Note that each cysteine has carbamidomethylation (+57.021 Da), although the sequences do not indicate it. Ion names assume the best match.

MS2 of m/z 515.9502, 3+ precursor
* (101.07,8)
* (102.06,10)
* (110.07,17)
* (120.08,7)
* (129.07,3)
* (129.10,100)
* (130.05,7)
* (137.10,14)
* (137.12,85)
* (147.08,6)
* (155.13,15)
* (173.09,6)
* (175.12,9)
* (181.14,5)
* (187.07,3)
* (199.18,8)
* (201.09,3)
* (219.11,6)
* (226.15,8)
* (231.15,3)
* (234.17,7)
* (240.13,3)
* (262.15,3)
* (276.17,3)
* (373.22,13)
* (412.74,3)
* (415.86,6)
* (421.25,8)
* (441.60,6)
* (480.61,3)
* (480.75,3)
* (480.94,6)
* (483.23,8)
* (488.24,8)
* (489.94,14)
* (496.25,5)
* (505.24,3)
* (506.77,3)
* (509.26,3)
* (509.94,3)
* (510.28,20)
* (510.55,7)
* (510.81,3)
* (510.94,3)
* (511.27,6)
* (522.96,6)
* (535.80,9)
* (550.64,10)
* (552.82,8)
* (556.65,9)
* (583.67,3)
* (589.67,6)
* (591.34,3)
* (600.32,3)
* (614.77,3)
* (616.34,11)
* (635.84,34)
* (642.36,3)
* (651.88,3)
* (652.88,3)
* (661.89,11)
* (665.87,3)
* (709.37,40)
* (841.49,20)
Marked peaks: y1 +R = 175.12, y3 +TP = 373.22, y4 +D = 488.24, y5 +K = 616.34, y7 +PK = 841.49, y7^2 = 421.25, y9^2 +TQ = 535.80, y10^2 +E = 600.32, y11^2 +A = 635.84, y12^2 +F = 709.37, b2 +KF = 276.17, parent-H2O^3 = 509.94, parent-NH3^3 = 510.28, imm. Q = 101.07, imm. E = 102.06, imm. F = 120.08
Possible sequences:
1. KFAETQPKKDTPR, probability 99%
Mods: none
Elemental formula: C68H112N20O21
Mass error: -1.5 ppm
Intensity explained: 31%
Cleavages seen: 9 of 12
Order not fixed by the main ion series: T5-Q6, P7-K8, T11-P12

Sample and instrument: Biological source: Homo sapiens. The sample: material: cell lysate; method: SILAC, Q Exactive; silac pair: MCF-10A vs MCF-7. Digest: trypsin. The peptide ions were fragmented by HCD.